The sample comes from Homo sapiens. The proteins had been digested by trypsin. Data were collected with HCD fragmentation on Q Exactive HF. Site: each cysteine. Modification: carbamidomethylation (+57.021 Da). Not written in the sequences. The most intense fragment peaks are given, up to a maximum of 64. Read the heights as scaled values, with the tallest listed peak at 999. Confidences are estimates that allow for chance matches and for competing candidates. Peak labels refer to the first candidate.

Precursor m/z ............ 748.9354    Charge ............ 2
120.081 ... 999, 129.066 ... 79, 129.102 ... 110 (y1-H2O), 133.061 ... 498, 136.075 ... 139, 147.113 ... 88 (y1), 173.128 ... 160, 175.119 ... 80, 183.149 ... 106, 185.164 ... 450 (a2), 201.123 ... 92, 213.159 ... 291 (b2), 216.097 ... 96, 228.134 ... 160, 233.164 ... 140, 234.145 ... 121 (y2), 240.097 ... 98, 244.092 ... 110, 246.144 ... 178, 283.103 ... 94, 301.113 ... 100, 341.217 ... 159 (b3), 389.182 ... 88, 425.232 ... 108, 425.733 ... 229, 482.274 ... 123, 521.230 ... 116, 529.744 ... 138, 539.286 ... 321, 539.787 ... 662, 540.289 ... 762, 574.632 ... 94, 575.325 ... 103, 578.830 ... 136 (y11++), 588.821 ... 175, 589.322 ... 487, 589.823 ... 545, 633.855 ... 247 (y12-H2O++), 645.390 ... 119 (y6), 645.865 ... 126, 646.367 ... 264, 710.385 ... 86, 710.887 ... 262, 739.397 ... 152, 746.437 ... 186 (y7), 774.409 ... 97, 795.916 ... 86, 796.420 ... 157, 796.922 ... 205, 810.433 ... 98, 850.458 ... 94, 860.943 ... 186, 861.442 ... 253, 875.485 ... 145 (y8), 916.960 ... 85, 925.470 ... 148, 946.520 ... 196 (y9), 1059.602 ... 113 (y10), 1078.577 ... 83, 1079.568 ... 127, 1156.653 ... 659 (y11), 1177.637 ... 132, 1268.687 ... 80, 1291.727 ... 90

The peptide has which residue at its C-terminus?
K, that is, lysine.

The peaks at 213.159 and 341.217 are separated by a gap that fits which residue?
Observed difference: 128.058. Matching residue: glutamine (Q). Residue mass: 128.059.

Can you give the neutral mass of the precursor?
The calculation (m/z − 1.00728) × 2 returns 1495.856 Da.

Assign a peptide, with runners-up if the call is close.
  IVQPLAETGLQLSK | 99%

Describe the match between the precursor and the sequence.
The error is -3.2 ppm relative to the theoretical m/z of 748.9378.

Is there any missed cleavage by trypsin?
No missed cleavages.